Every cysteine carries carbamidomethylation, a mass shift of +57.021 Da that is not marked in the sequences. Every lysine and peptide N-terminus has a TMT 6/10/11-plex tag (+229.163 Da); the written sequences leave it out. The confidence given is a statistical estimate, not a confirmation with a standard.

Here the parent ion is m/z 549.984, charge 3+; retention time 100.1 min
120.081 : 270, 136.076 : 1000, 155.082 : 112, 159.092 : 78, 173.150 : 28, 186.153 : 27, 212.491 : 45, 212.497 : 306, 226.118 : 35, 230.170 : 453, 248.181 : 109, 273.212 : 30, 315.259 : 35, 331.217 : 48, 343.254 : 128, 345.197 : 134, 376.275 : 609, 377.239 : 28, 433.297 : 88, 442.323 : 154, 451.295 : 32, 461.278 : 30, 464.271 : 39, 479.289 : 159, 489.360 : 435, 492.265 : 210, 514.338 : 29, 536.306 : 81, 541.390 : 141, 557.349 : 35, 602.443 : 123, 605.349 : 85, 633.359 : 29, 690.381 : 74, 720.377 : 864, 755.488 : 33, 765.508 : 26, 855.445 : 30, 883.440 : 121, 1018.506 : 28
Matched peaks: 376.275 y1 +K; 489.360 y2 +I; 602.443 y3 +L; 765.508 y4 +Y; 345.197 b1 +D; 492.265 b2 +F; 605.349 b3 +I; 720.377 b4 +D; 883.440 b5 +Y; 464.271 a2; 855.445 a5; 120.081 immonium F; 136.076 immonium Y; 230.170 tag ion
Best match: DFIDYYLIK (very high, 99%)
Mods: only the fixed ones; Explained intensity: 70%; Backbone bonds with an ion: 8 of 8; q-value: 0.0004; Neutral mass: 1646.930 Da; Order taken from the database: none

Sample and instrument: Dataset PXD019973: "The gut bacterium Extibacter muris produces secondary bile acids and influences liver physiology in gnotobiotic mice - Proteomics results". The sample analysed here came from Mus musculus. Experimental condition: material: liver. The digesting enzyme was trypsin. What were the spectra measured on? Q Exactive HF.